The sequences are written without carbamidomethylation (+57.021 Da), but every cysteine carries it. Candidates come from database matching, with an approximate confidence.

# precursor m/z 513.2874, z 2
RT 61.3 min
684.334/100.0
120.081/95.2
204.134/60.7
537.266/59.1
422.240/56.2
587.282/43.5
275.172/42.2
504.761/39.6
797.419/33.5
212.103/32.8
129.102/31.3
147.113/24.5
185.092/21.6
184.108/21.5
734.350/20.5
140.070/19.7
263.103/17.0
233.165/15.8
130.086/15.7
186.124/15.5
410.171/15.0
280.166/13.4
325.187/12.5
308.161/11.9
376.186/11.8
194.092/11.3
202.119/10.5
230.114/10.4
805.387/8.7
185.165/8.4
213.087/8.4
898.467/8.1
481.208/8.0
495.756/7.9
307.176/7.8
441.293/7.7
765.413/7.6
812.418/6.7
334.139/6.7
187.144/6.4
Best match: FLTEQIFK (90%)
Modified residues: none; Formula: C50H76N10O13; Theoretical neutral mass: 1024.5593 Da; Error: +0.9 ppm; Backbone bonds with an ion: 2 of 7; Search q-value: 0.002; Stretches of unproven order: F1-L2, T3-F7
Peak assignments: 120.081: Imm-F, 129.102: y1-H2O, 130.086: y1-NH3, 147.113: y1, 233.165: a2, 765.413: y6
Likely interfering peptide: QTIFDFAGK, charge 2, m/z 513.77; its peaks: 204.134: y2, 230.114: b2, 275.172: y3, 422.240: y4, 537.266: y5, 684.334: y6, 797.419: y7, 898.467: y8

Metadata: Cleavage enzyme: trypsin. Acquisition: HCD on Orbitrap Exploris 480.